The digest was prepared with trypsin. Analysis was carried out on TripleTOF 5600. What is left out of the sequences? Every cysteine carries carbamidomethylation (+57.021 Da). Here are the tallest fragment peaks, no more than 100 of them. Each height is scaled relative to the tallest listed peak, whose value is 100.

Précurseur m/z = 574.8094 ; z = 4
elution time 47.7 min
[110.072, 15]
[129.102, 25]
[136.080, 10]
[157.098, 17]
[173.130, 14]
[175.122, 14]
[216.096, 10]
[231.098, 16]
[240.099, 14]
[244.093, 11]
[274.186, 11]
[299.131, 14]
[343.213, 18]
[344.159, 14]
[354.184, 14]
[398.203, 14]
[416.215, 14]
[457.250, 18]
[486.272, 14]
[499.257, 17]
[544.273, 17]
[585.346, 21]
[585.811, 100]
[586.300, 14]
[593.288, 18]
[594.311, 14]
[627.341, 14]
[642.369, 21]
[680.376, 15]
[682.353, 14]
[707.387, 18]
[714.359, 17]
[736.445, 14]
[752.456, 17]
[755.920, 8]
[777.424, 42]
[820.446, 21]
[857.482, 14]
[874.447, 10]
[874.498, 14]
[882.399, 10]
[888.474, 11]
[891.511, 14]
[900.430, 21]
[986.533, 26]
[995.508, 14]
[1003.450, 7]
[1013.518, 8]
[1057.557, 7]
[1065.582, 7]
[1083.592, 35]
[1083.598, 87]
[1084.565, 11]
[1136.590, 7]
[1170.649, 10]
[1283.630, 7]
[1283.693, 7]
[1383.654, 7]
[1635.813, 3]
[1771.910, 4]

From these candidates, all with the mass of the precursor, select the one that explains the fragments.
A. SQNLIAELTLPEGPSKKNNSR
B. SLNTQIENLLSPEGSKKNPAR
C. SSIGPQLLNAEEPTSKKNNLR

Final answer: B, SLNTQIENLLSPEGSKKNPAR. Matched b and y ions stand at 4 for A, 16 for B and 2 for C.

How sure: very strong
Assignments: y1 = 175.122; y3 = 343.213; y4 = 457.250; y5 = 585.346; y8 = 857.482; y9 = 986.533; y10 = 1083.592; y11²⁺ = 585.811; y12 = 1283.693; y12²⁺ = 642.369; y14²⁺ = 755.920; y15²⁺ = 820.446; b4 = 416.215; b5 = 544.273; b8 = 900.430; b9 = 1013.518; y10-H2O = 1065.582; b4-H2O = 398.203; b9-H2O = 995.508; a2 = 173.130; int NT = 216.096; int EN = 244.093; int NTQ = 344.159; int PEGSKK = 627.341